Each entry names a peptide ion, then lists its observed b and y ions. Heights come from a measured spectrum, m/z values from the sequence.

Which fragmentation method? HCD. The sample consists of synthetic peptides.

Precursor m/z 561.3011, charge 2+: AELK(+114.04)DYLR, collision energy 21
461.261   1.00 y6(2+) | 566.293   0.39 y4 | 808.431   0.39 y5 | 201.087   0.33 b2 | 921.515   0.33 y6 |
556.309   0.19 b4 | 175.119   0.14 y1 | 451.266   0.12 y3 | 314.171   0.11 b3 | 947.483   0.11 b7 |
525.783   0.09 y7(2+) | 671.336   0.07 b5 | 288.203   0.06 y2 | 404.719   0.04 y5(2+) | 834.399   0.04 b6

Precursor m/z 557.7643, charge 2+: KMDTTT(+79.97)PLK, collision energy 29
357.250   1.00 y3 | 986.426   1.00 y8 | 855.386   0.76 y7 | 147.113   0.49 y1 | 740.359   0.25 y6 |
968.416   0.19 b8 | 375.170   0.16 b3 | 260.143   0.13 b2 | 260.197   0.08 y2 | 577.265   0.06 b5

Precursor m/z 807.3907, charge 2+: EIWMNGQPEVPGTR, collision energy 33
755.405   1.00 y7 | 430.241   0.79 y4 | 1054.528   0.34 y10 | 940.485   0.26 y9 | 1185.568   0.20 y11 |
429.213   0.19 b3 | 529.309   0.18 y5 | 175.119   0.10 y1 | 243.134   0.10 b2 | 1371.647   0.07 y12 |
883.463   0.06 y8 | 560.254   0.03 b4 | 658.352   0.03 y6 | 731.318   0.03 b6 | 333.188   0.02 y3 |
378.206   0.02 y7(2+) | 674.297   0.02 b5 | 859.377   0.02 b7

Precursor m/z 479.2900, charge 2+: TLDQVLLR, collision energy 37
743.441   1.00 y6 | 175.119   0.42 y1 | 628.414   0.42 y5 | 401.287   0.20 y3 | 500.355   0.20 y4 |
215.139   0.15 b2 | 288.203   0.11 y2 | 856.525   0.07 y7 | 330.166   0.03 b3

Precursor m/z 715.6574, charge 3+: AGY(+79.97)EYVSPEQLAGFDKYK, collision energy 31
828.425   1.00 y7 | 648.335   0.90 y11(2+) | 691.851   0.80 y12(2+) | 757.388   0.73 y6 | 372.096   0.51 b3 |
941.509   0.46 y8 | 664.201   0.40 b5 | 501.138   0.38 b4 | 763.270   0.35 b6 | 741.385   0.28 y13(2+) |
1295.663   0.26 y11 | 822.917   0.24 y14(2+) | 438.271   0.21 y3 | 1069.568   0.17 y9 | 147.113   0.16 y1 |
887.438   0.15 y15(2+) | 310.176   0.14 y2 | 129.066   0.12 b2 | 414.716   0.11 y7(2+) | 553.298   0.10 y4 |
1076.397   0.10 b9 | 1204.456   0.10 b10 | 1382.695   0.10 y12 | 700.366   0.09 y5 | 471.258   0.08 y8(2+) |
1198.610   0.08 y10 | 599.809   0.06 y10(2+) | 1037.464   0.06 y17(2+) | 1008.953   0.04 y16(2+) | 535.287   0.03 y9(2+) |
379.198   0.02 y6(2+)

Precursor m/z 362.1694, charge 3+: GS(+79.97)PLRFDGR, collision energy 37
232.140   1.00 y2 | 382.214   0.80 y6(2+) | 494.236   0.29 y4 | 325.672   0.18 y5(2+) | 175.119   0.17 y1 |
347.167   0.17 y3 | 430.741   0.17 y7(2+) | 225.027   0.02 b2

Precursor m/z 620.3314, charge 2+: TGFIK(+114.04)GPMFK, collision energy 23
579.296   1.00 y5 | 821.434   0.77 y6 | 541.297   0.69 y8(2+) | 661.367   0.64 b5 | 306.145   0.53 b3 |
934.518   0.41 y7 | 467.763   0.27 y7(2+) | 419.229   0.17 b4 | 294.181   0.16 y2 | 1093.550   0.16 b9 |
522.274   0.15 y4 | 718.388   0.14 b6 | 569.807   0.13 y9(2+) | 147.113   0.12 y1 | 946.482   0.12 b8 |
1081.586   0.07 y8 | 159.076   0.03 b2

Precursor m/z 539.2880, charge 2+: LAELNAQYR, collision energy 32
651.321   1.00 y5 | 185.128   0.99 b2 | 893.448   0.93 y7 | 764.405   0.72 y6 | 314.171   0.52 b3 |
964.485   0.46 y8 | 537.278   0.42 y4 | 466.241   0.25 y3 | 338.182   0.23 y2 | 175.119   0.14 y1 |
326.164   0.03 y5(2+) | 382.706   0.03 y6(2+) | 427.255   0.03 b4 | 541.298   0.01 b5

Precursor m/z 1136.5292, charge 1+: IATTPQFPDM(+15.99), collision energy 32
378.133   1.00 y3 | 525.201   0.69 y4 | 750.313   0.54 y6 | 281.080   0.10 y2 | 759.404   0.07 b7 |
166.053   0.06 y1 | 387.224   0.06 b4 | 851.360   0.05 y7 | 185.128   0.04 b2 | 612.335   0.03 b6 |
286.176   0.02 b3

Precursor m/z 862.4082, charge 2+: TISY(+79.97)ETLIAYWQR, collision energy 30
723.357   1.00 y5 | 836.441   0.53 y6 | 652.320   0.45 y4 | 1050.573   0.44 y8 | 949.525   0.34 y7 |
1509.677   0.30 y11 | 1179.616   0.23 y9 | 215.139   0.19 b2 | 175.119   0.18 y1 | 489.257   0.18 y3 |
303.178   0.10 y2 | 674.243   0.09 b5 | 1422.645   0.09 y10 | 302.171   0.05 b3

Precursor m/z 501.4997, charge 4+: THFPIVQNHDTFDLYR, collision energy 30
386.182   1.00 b3 | 566.293   0.77 y4 | 451.266   0.75 y3 | 338.182   0.70 y2 | 239.114   0.68 b2 |
596.319   0.65 b5 | 704.336   0.44 y11(2+) | 175.119   0.21 y1 | 929.436   0.18 y7 | 590.773   0.17 y9(2+) |
814.409   0.17 y6 | 483.235   0.16 b4 | 533.751   0.16 y8(2+) | 654.802   0.14 y10(2+) | 713.362   0.11 y5 |
1066.495   0.11 y8 | 595.291   0.10 b10(2+) | 776.863   0.09 b13(2+) | 719.349   0.05 b12(2+) | 1180.538   0.05 y9 |
951.468   0.04 y15(2+) | 226.137   0.02 y3(2+)

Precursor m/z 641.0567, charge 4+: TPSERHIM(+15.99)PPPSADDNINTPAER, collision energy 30
687.342   1.00 y6 | 881.397   0.66 b16(2+) | 472.251   0.51 y4 | 824.375   0.40 b15(2+) | 968.462   0.33 b8 |
573.299   0.27 y5 | 766.862   0.21 b14(2+) | 709.348   0.17 b13(2+) | 484.735   0.14 b8(2+) | 673.830   0.14 b12(2+) |
236.629   0.10 y4(2+) | 821.426   0.07 b7 | 175.119   0.06 y1 | 625.628   0.06 b17(3+) | 800.426   0.06 y7 |
697.325   0.05 b19(3+) | 937.939   0.05 b17(2+) | 375.199   0.04 y3 | 533.261   0.04 b9(2+) | 581.787   0.04 b10(2+) |
708.342   0.04 b6 | 287.153   0.03 y5(2+) | 411.217   0.03 b7(2+) | 188.103   0.02 y3(2+) | 304.162   0.02 y2 |
511.577   0.02 b14(3+) | 549.919   0.02 b15(3+) | 571.283   0.02 b5 | 630.314   0.02 b11(2+) | 788.373   0.02 y21(3+) |
994.960   0.02 b18(2+) | 1065.515   0.02 b9 | 199.108   0.01 b2

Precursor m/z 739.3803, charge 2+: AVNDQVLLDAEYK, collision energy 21
851.451   1.00 y7 | 654.328   0.59 y11(2+) | 738.367   0.50 y6 | 950.519   0.48 y8 | 625.283   0.47 y5 |
627.310   0.39 b6 | 1307.648   0.34 y11 | 171.113   0.25 b2 | 528.241   0.24 b5 | 1193.605   0.22 y10 |
1078.578   0.18 y9 | 310.176   0.17 y2 | 510.256   0.17 y4 | 740.394   0.17 b7 | 400.183   0.16 b4 |
285.156   0.15 b3 | 853.478   0.13 b8 | 439.219   0.10 y3 | 147.113   0.07 y1 | 1168.584   0.07 b11 |
703.862   0.06 y12(2+) | 968.505   0.06 b9 | 1039.542   0.05 b10 | 1331.648   0.04 b12 | 539.793   0.03 y9(2+) |
597.306   0.02 y10(2+)

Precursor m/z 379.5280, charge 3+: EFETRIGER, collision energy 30
366.212   1.00 y6(2+) | 430.733   0.91 y7(2+) | 175.119   0.33 y1 | 361.183   0.27 y3 | 474.267   0.20 y4 |
504.267   0.17 y8(2+) | 315.688   0.16 y5(2+) | 304.162   0.03 y2 | 277.118   0.01 b2